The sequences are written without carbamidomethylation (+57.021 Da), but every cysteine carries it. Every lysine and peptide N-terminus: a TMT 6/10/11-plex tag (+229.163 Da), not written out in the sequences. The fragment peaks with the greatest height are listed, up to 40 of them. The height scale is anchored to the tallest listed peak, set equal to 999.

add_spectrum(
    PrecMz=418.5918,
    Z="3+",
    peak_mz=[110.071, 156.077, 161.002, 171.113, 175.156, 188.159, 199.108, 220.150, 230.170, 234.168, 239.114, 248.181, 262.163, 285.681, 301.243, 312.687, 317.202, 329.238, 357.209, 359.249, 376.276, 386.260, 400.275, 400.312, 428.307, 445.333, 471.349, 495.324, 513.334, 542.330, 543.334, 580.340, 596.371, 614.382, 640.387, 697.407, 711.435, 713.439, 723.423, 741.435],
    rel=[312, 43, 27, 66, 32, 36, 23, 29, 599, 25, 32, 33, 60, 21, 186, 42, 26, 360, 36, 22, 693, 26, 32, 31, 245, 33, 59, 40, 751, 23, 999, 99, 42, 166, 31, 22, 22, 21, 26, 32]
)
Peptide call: VVDPTHK
Probability: 99%
Also possible: nothing close
Modified residues: only the fixed ones; Monoisotopic mass: 1252.7545 Da; Matched intensity: 87%; Measured neutral mass: 1252.754 Da
Peaks accounted for: [(376.276, "y1"), (513.334, "y2"), (614.382, "y3"), (711.435, "y4"), (329.238, "b1"), (428.307, "b2"), (543.334, "b3"), (640.387, "b4"), (741.435, "b5"), (359.249, "y1-17"), (495.324, "y2-18"), (596.371, "y3-18"), (723.423, "b5-18"), (301.243, "a1"), (400.312, "a2"), (713.439, "a5"), (171.113, "int(PT-28)"), (199.108, "int(PT)"), (239.114, "int(TH)"), (110.071, "imm(H)"), (230.170, "whole tag")]

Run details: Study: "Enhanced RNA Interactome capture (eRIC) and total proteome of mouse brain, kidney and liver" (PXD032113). Material from Mus musculus was analysed. Sample details: strain: C57BL/6J; genotype: wild type. Protein digestion was performed with trypsin. Spectra from Orbitrap Fusion Lumos.